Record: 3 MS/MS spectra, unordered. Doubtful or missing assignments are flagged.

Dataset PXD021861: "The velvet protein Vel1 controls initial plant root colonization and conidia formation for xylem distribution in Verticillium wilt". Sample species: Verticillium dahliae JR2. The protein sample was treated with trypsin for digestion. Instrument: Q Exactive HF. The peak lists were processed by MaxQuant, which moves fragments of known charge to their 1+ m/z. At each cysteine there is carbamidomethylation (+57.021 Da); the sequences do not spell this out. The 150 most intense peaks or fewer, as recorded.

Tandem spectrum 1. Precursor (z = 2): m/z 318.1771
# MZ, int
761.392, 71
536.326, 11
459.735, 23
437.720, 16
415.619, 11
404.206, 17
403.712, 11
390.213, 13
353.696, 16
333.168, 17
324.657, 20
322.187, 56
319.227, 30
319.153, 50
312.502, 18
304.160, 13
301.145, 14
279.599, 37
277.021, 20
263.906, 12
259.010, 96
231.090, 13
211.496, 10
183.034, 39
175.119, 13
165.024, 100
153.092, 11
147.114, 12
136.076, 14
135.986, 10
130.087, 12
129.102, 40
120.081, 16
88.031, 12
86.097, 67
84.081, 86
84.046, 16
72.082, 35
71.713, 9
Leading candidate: none found

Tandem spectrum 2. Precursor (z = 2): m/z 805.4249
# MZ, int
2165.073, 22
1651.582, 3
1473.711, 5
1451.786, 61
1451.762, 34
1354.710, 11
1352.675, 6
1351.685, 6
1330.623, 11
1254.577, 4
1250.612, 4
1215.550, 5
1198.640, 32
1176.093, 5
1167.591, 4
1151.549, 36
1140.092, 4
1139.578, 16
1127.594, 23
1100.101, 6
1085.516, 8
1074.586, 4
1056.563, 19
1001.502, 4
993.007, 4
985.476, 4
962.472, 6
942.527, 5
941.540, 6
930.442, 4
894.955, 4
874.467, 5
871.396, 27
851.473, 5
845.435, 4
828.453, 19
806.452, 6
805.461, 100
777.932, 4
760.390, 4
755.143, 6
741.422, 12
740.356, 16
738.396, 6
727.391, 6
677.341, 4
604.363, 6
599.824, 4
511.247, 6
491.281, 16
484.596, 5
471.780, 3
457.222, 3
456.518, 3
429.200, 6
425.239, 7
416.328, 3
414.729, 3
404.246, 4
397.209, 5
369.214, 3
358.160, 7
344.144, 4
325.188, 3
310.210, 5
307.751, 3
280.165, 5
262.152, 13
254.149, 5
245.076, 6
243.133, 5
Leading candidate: none found

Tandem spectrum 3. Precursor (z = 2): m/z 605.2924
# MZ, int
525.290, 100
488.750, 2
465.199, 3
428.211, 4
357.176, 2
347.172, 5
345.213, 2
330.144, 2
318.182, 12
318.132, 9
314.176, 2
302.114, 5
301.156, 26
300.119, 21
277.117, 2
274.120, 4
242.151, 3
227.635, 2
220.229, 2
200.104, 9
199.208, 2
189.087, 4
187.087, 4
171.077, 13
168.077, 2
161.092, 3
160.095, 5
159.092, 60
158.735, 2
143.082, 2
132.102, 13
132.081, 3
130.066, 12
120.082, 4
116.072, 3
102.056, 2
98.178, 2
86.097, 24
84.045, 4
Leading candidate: no peptide assigned